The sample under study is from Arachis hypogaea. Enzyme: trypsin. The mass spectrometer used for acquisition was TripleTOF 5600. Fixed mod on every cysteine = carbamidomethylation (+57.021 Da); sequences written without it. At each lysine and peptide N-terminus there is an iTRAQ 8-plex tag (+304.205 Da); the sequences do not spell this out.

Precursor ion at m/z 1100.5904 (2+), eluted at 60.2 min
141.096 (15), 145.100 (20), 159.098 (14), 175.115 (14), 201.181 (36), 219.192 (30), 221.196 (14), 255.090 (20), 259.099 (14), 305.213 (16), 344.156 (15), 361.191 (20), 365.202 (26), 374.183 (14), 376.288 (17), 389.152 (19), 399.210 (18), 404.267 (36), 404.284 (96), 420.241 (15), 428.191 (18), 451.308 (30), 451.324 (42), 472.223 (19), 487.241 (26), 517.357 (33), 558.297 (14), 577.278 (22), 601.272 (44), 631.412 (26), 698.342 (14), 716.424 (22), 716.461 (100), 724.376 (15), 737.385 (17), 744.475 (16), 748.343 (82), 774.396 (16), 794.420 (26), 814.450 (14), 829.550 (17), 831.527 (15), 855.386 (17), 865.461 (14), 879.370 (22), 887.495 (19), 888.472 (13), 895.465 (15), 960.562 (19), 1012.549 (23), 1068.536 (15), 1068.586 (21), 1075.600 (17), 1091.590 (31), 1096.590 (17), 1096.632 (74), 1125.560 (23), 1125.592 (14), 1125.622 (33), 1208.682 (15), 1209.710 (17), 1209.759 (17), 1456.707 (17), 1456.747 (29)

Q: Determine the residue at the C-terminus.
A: Arginine, written R.

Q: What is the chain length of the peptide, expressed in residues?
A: Number of residues: 17.

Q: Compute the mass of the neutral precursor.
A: Evaluating 2 × (m/z − 1.00728) gives 2199.166 Da.

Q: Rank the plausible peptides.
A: VINLSEDIFAGFNSTLR
Confidence in the match: 0.99

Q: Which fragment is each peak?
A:
- 737.39: y6
- 794.42: y7
- 865.46: y8
- 1125.59: y10
- 1456.71: y13
- 404.28: b1
- 517.36: b2
- 631.41: b3
- 831.53: b5
- 960.56: b6
- 1075.60: b7
- 376.29: a1
- 1091.59: precursor-H2O^2
- 305.21: cleaved tag

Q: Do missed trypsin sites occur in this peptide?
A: It has none.

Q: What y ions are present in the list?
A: y6, y7, y8, y10 and y13.

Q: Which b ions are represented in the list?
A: b1, b2, b3, b5, b6 and b7.

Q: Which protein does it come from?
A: 1,3-beta-glucan synthase (Ahy_A04g017064, A0A445D9U5), residues 1442 to 1458 (not unique: other genes encoding it, 4).